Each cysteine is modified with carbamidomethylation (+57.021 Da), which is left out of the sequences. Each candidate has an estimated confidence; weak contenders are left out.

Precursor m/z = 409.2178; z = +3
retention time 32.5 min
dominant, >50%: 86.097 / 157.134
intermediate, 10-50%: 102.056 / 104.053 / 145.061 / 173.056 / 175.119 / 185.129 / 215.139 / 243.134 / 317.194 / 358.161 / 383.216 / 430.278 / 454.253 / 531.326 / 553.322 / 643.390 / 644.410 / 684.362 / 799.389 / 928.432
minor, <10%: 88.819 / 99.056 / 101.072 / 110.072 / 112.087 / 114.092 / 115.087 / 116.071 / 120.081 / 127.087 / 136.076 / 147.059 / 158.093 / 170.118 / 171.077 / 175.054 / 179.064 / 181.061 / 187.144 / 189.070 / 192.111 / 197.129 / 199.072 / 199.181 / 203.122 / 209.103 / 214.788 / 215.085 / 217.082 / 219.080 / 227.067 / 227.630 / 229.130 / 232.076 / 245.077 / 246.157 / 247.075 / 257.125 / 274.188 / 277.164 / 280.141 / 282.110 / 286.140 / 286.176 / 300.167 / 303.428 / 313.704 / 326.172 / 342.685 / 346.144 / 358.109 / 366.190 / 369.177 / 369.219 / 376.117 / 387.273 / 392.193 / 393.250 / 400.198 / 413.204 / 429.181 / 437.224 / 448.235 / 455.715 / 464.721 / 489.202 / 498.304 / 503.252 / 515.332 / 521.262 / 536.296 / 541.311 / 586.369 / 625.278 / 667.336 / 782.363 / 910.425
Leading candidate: AILEDMVAHAR
Estimated confidence: almost certain, 99%
Mods: none | Chemical formula: C52H88N16O16S | Calculated monoisotopic mass: 1224.6285 Da | Precursor mass error: +2.5 ppm | Explained intensity: 71% | Protein: MPN domain-containing protein (NITINOP_3047, A0A0S4KUC3) | Position in protein: 9-19 | Species: Candidatus Nitrospira | Neutral mass: 1224.632 Da
Peak labels:
- imm. L/I, 86.097
- imm. E, 102.056
- imm. M, 104.053
- imm. H, 110.072
- imm. R-NH3, 112.087
- a2, 157.134
- y1-NH3, 158.093
- y1, 175.119
- b2, 185.129
- y3(2+), 192.111
- internal AH, 209.103
- internal LE-CO, 215.139
- internal ED-CO, 217.082
- internal DM-CO, 219.080
- internal ED-H2O, 227.067
- y4(2+), 227.630
- y2-NH3, 229.130
- internal LE, 243.134
- internal ED, 245.077
- y2, 246.157
- internal DM, 247.075
- y5(2+), 277.164
- internal AHA, 280.141
- y6(2+), 342.685
- internal DMV, 346.144
- internal EDM-H2O, 358.109
- internal LED, 358.161
- y3-NH3, 366.190
- internal EDM, 376.117
- y3, 383.216
- y7(2+), 400.198
- y4-NH3, 437.224
- y4, 454.253
- y8-H2O(2+), 455.715
- y8(2+), 464.721
- internal LEDM, 489.202
- y9(2+), 521.262
- y5-NH3, 536.296
- y5, 553.322
- y6-NH3, 667.336
- y6, 684.362
- y7-NH3, 782.363
- y7, 799.389
- y8-H2O, 910.425
- y8, 928.432

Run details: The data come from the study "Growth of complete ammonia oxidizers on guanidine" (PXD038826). Species sampled: Candidatus Nitrospira inopinata. Protease used: trypsin. Fragmentation by HCD; spectra measured on Q Exactive HF.